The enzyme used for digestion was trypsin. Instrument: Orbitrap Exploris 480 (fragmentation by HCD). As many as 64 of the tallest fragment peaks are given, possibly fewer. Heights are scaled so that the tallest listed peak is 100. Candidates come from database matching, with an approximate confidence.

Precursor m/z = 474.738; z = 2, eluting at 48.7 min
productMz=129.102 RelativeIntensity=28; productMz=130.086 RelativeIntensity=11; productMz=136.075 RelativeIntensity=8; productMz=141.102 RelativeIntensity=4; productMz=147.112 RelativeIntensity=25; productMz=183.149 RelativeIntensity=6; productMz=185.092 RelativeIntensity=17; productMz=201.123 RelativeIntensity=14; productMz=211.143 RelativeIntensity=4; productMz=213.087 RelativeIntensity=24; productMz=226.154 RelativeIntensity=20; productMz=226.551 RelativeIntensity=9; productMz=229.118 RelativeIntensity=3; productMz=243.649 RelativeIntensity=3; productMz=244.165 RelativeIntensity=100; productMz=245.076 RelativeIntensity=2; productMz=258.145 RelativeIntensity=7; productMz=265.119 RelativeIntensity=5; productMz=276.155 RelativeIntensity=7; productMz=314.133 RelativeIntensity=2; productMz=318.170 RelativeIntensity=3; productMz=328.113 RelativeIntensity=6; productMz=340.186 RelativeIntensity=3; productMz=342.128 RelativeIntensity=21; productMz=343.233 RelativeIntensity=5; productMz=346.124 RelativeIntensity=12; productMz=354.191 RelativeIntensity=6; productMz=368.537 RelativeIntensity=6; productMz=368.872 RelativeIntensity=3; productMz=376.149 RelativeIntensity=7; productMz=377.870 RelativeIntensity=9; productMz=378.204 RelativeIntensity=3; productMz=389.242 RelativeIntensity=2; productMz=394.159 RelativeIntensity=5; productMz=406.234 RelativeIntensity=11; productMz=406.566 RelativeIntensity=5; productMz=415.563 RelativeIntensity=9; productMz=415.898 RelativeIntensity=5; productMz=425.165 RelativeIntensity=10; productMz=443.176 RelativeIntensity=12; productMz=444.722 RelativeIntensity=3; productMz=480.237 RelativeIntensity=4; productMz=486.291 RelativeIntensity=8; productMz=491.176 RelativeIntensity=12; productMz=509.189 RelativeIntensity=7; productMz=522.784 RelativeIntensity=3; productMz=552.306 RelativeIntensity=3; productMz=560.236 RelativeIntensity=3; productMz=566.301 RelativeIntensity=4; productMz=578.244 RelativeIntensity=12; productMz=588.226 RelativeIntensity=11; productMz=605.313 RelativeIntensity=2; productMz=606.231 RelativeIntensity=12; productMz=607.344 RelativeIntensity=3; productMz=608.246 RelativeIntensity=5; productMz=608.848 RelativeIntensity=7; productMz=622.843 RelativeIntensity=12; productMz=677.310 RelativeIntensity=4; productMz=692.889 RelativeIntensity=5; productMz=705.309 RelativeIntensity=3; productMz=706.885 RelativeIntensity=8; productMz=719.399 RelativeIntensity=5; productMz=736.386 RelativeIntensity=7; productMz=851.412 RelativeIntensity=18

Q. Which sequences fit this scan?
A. DIM(+15.99)DTLPK
Confidence: secure, 98%
Competing matches: n/a

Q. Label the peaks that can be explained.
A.
244.17 y_2
129.10 y_1-H2O
147.11 y_1
226.15 y_2-H2O
201.12 a_2
491.18 b_4
130.09 y_1-NH3
376.15 b_3
677.31 a_6
229.12 b_2
705.31 b_6

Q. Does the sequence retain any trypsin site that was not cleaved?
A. Count: 0.